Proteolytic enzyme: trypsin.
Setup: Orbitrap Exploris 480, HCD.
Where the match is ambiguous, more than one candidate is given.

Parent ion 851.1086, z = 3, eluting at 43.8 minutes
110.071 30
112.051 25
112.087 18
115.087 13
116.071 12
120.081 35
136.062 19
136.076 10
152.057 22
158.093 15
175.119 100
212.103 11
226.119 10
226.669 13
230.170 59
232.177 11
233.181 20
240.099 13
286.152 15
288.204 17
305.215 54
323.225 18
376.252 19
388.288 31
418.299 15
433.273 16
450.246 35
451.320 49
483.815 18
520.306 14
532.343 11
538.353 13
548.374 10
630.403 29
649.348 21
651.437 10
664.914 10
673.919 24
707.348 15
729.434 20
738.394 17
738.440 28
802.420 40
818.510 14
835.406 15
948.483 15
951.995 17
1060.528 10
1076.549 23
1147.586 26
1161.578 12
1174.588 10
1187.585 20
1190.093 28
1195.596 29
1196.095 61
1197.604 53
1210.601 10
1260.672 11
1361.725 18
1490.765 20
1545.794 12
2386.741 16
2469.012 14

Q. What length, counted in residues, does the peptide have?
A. The peptide is 18 residues long.

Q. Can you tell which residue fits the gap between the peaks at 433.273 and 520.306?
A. The spacing of 87.033 matches serine (S), whose residue mass is 87.032.

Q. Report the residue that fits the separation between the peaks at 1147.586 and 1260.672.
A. Gap 113.086: leucine or isoleucine (L/I), residue mass 113.084.

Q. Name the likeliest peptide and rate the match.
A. [TMTpro]-QSEQQRETLAQLQQEFQR (high)

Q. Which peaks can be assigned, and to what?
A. 175.119 = y1, 450.246 = y3, 707.348 = y5, 835.406 = y6, 948.483 = y7, 1076.549 = y8, 1147.586 = y9, 1260.672 = y10, 1361.725 = y11, 1490.765 = y12, 951.995 = y15²⁺, 433.273 = b1, 520.306 = b2, 649.348 = b3, 738.394 = b10²⁺, 802.420 = b11²⁺, 158.093 = y1-NH3, 286.152 = y2-NH3, 112.087 = immonium R-NH3, 120.081 = immonium F, 305.215 = tag ion

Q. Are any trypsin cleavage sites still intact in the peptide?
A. 1 in total, after R6.